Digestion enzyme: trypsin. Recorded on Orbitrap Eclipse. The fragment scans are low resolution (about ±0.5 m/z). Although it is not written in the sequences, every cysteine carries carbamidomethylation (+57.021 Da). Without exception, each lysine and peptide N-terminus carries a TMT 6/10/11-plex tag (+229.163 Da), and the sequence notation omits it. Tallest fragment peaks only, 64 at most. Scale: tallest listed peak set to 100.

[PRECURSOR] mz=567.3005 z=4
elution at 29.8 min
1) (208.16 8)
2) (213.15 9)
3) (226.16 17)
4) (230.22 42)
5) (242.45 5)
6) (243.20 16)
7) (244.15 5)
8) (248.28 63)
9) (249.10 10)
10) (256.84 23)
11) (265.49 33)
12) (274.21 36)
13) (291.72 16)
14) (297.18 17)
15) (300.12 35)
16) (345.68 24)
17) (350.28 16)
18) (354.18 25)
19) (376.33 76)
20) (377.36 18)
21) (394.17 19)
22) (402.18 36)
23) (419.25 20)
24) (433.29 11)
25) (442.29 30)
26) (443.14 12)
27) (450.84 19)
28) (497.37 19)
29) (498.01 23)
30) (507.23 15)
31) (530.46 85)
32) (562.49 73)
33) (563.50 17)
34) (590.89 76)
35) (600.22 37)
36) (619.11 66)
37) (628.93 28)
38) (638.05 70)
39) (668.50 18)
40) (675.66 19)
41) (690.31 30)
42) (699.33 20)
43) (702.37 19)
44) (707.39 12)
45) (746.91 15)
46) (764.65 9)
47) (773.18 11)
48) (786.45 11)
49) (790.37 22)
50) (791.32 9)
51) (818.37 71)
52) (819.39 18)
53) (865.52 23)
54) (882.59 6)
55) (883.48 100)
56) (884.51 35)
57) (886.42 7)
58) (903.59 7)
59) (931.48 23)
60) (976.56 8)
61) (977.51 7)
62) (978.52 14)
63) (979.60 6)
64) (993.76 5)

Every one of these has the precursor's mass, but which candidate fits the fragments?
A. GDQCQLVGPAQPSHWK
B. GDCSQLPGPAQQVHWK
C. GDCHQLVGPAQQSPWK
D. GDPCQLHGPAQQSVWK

Option A: GDQCQLVGPAQPSHWK. Matching the b and y ions to the spectrum gives 15 for A, 7 for B, 6 for C and 4 for D.

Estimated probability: 99%
Identified fragments:
  350.28 y3²⁺
  376.33 y1
  377.36 y1+i
  394.17 y8³⁺ or y4²⁺
  402.18 b2
  442.29 y5²⁺
  562.49 y2
  563.50 y2+i
  619.11 y9²⁺
  668.50 y10²⁺
  690.31 b4
  699.33 y3
  786.45 y4
  790.37 a5
  818.37 b5
  819.39 b5+i
  865.52 y5-H2O
  883.48 y5
  884.51 y5+i
  903.59 a6
  931.48 b6